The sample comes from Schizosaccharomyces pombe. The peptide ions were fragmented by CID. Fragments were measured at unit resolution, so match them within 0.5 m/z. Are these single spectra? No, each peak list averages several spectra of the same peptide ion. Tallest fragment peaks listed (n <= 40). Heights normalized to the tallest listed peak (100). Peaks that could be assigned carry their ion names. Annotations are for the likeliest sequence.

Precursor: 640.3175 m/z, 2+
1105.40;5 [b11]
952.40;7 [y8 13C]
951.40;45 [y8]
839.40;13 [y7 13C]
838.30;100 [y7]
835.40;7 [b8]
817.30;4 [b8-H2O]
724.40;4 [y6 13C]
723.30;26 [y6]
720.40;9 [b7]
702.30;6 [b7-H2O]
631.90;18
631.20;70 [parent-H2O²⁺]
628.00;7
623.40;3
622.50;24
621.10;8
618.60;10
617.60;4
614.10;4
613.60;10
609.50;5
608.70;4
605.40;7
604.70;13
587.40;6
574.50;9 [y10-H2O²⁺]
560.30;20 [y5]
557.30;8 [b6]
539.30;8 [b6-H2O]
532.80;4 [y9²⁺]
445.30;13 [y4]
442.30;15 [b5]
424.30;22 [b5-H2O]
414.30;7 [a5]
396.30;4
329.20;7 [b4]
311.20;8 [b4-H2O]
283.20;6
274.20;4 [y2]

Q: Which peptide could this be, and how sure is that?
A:
#1 GGTLIDYDGNVR [99%]

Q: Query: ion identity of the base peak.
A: The ion observed at m/z 838.30 is y7. It represents the last 7 residues (DYDGNVR), charge 1+.

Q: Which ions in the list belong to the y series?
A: y2, y4, y5, y6, y7, y8 and y9.

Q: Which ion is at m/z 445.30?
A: It is y4 at m/z 445.30: the last 4 residues (GNVR), charge 1+.

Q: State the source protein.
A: Probable UTP--glucose-1-phosphate uridylyltransferase (fyu1, P78811), residues 287 to 298.